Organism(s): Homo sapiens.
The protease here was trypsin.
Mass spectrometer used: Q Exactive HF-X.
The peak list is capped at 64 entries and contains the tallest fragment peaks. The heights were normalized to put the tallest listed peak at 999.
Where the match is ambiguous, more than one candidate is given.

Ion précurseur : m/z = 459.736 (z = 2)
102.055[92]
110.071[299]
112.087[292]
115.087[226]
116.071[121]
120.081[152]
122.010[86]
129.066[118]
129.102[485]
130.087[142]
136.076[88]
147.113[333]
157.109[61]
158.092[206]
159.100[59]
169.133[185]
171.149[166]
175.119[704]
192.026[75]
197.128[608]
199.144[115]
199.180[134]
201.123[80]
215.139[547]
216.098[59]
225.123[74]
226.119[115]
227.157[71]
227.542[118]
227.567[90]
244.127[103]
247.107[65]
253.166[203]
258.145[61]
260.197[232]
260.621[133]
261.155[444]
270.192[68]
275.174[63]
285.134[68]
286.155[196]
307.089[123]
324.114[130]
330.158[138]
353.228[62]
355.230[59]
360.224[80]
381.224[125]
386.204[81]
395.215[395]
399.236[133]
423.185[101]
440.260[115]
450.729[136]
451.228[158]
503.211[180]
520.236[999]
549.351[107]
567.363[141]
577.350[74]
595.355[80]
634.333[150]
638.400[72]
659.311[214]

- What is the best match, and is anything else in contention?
  EIRPVC(mmts)R 98%

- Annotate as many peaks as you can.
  [(102.055, "a1"), (112.087, "immonium R-NH3"), (157.109, "y1-H2O"), (158.092, "y1-NH3"), (169.133, "internal PV-CO"), (175.119, "y1"), (197.128, "internal PV"), (215.139, "a2"), (225.123, "b2-H2O"), (260.621, "y4 2+"), (270.192, "internal IR"), (307.089, "y2-NH3"), (324.114, "y2"), (330.158, "y5-NH3 2+"), (353.228, "internal RPV"), (381.224, "b3-H2O"), (395.215, "y6 2+"), (399.236, "b3"), (423.185, "y3"), (450.729, "prec-H2O 2+"), (451.228, "prec-NH3 2+"), (503.211, "y4-NH3"), (520.236, "y4"), (567.363, "a5"), (577.350, "b5-H2O"), (595.355, "b5"), (659.311, "y5-NH3")]

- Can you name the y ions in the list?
  y1, y2, y3, y4 and y6.

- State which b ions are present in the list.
  b3 and b5.

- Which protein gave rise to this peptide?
  Spliceosome RNA helicase DDX39B (DDX39B, Q13838), residues 234 to 240.